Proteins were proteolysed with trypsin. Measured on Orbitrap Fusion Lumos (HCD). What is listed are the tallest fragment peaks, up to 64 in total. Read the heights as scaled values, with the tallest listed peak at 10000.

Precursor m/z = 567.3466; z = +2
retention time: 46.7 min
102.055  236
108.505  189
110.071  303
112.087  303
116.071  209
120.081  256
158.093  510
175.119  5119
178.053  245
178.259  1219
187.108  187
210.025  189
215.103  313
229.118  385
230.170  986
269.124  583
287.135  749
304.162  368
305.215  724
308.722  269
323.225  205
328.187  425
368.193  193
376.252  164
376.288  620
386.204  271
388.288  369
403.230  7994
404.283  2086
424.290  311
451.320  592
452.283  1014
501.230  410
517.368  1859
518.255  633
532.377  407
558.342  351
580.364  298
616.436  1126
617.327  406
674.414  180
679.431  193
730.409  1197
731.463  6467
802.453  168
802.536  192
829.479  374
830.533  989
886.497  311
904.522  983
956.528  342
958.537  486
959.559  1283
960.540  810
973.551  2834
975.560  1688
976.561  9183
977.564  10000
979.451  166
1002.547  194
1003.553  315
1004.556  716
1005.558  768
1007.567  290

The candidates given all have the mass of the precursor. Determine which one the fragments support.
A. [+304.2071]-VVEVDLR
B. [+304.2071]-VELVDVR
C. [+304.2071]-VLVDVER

C. The b and y ions that match come to 6 for A, 4 for B and 11 for C.

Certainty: 0.99
Ion assignments: 175.119 y1+, 304.162 y2+, 403.230 y3+, 518.255 y4+, 617.327 y5+, 730.409 y6+, 404.283 b1+, 517.368 b2+, 616.436 b3+, 731.463 b4+, 830.533 b5+, 158.093 y1-NH3+, 287.135 y2-NH3+, 386.204 y3-NH3+, 501.230 y4-NH3+, 376.288 a1+, 802.536 a5+, 558.342 prec-H2O++, 187.108 int(VD-CO), 215.103 int(VD), 229.118 int(VE), 328.187 int(LVD), 102.055 Imm-E, 112.087 Imm-R-NH3, 305.215 intact tag